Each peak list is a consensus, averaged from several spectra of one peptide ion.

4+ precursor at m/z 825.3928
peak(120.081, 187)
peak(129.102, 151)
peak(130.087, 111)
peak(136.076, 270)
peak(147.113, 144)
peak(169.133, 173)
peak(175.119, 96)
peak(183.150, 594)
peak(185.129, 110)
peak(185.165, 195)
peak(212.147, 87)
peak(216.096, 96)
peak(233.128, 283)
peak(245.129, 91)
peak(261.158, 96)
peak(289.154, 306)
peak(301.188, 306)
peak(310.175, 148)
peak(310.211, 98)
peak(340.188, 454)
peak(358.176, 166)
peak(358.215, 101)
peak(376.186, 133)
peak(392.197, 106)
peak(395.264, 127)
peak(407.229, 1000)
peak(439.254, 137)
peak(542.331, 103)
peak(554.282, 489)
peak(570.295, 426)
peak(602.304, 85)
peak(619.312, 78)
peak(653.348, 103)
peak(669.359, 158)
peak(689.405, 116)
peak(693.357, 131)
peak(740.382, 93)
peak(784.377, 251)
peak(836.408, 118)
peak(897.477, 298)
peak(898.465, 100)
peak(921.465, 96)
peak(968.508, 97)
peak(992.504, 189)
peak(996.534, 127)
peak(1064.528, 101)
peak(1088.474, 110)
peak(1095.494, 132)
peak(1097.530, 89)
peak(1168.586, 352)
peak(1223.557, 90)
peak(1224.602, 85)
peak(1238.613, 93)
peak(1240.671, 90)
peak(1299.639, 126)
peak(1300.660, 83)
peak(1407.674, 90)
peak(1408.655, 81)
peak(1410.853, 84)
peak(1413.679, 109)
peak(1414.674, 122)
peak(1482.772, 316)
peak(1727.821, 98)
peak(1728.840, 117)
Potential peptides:
1. NTM(ox)EDAGALPIEVDVSNLNMGDVIDVYPYK (fairly high)
Modified residues: oxidation on M3 | Calculated monoisotopic mass: 3297.5421 Da | Intensity explained: 51% | Backbone bonds with an ion: 13 of 29 | Source protein: Aconitate hydratase B (acnB, P36683)
Annotation: {"407.229": "y(3)+", "554.282": "PIEVD internal", "340.188": "PIE internal", "570.295": "y(4)+", "1168.586": "y(10)+", "897.477": "y(7)+", "136.076": "imm Y", "784.377": "y(6)+", "669.359": "y(5)+", "129.102": "y(1)-H2O+", "310.175": "y(2)+", "147.113": "y(1)+", "439.254": "PIEV internal", "395.264": "ALPI internal", "996.534": "y(8)+", "1299.639": "y(11)+", "1414.674": "y(12)+ isotope", "1728.840": "y(15)+ isotope", "130.087": "y(1)-NH3+", "1413.679": "y(12)+", "653.348": "PIEVDV internal", "1727.821": "y(15)+", "216.096": "b(2)+", "1238.613": "y(22)-NH3++", "1300.660": "y(11)+ isotope", "1408.655": "b(14)-CH4SO+"}

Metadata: The biological source of the sample is Escherichia coli. The fragmentation method was HCD.